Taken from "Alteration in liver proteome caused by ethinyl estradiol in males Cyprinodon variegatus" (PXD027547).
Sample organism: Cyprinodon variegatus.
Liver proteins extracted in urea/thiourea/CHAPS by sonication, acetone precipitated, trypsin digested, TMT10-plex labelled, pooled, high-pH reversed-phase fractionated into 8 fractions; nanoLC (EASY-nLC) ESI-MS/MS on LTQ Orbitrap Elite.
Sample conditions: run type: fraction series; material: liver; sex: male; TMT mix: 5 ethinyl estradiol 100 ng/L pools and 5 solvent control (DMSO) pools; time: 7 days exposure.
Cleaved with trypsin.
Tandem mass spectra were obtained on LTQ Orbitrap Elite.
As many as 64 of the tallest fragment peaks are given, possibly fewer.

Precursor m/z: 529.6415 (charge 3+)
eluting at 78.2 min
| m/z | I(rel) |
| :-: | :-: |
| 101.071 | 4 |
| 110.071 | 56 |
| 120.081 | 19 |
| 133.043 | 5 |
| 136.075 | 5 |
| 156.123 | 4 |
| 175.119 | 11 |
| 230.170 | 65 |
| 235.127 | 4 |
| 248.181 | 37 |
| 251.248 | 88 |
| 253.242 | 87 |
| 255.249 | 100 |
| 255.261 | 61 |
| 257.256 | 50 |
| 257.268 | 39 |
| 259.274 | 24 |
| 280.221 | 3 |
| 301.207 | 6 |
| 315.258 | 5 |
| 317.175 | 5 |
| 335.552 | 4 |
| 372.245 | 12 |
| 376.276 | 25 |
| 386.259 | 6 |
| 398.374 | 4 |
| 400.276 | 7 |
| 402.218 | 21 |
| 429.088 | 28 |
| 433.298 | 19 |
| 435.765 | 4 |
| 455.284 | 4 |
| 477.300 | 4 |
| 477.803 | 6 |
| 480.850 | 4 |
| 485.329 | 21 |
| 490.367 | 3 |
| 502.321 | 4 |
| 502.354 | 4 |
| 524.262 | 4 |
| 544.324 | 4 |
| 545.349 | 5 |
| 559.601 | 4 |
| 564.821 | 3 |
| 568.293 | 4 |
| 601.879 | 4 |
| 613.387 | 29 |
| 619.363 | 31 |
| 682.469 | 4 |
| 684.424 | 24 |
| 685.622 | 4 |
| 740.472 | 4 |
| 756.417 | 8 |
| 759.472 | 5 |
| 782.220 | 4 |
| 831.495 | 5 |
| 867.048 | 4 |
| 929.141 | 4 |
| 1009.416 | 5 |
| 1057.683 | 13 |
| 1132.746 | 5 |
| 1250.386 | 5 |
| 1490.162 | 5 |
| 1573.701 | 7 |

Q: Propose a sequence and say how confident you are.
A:
1. [TMT6plex]-AALQAFHGEGK[TMT6plex]	firm, 99%

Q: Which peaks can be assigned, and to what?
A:
| m/z | ion |
|---|---|
| 101.071 | immonium Q |
| 110.071 | immonium H |
| 120.081 | immonium F |
| 230.170 | tag ion |
| 301.207 | b1 |
| 372.245 | b2 |
| 376.276 | y1 |
| 433.298 | y2 |
| 485.329 | b3 |
| 544.324 | y3-H2O |
| 613.387 | b4 |
| 619.363 | y4 |
| 684.424 | b5 |
| 756.417 | y5 |
| 831.495 | b6 |